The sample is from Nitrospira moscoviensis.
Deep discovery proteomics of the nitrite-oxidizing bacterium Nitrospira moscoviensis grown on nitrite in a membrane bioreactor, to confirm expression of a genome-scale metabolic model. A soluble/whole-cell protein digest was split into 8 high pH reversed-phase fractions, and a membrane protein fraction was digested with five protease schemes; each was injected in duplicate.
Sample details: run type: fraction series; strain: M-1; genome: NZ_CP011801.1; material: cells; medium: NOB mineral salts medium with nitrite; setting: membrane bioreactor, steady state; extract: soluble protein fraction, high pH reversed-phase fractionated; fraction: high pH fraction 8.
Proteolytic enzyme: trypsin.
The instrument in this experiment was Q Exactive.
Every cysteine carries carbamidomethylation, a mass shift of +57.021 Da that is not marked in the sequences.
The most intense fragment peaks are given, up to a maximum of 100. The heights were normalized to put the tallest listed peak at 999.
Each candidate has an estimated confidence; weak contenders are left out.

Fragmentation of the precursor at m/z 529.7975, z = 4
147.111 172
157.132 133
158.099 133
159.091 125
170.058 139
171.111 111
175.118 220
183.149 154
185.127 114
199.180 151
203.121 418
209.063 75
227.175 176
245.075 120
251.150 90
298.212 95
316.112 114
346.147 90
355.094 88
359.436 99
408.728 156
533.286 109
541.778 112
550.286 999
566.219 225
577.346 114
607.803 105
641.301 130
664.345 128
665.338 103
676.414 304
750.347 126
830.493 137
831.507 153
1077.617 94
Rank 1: LHVLNVLLDPADRSPGMIR, good, 90%
PTMs: none; Molecular formula: C93H158N28O26S; Monoisotopic mass: 2115.1623 Da; Mass error: -0.7 ppm; Bonds covered: 8 of 18; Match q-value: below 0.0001; Source protein: Pyruvate decarboxylase (cfp, A0A0K2GF34); Position in protein: 519-537; Observed mass: 2115.161 Da; Residues whose order the peaks leave open: L1-H2, V3-N5, P10-D12, R13-I18
Fragment assignments: 175.12 [y1]; 251.15 [b2]; 408.73 [y7++]; 541.78 [y10-NH3++]; 550.29 [y10++]; 577.35 [b5]; 607.80 [y11++]; 664.35 [y12++]; 676.41 [b6]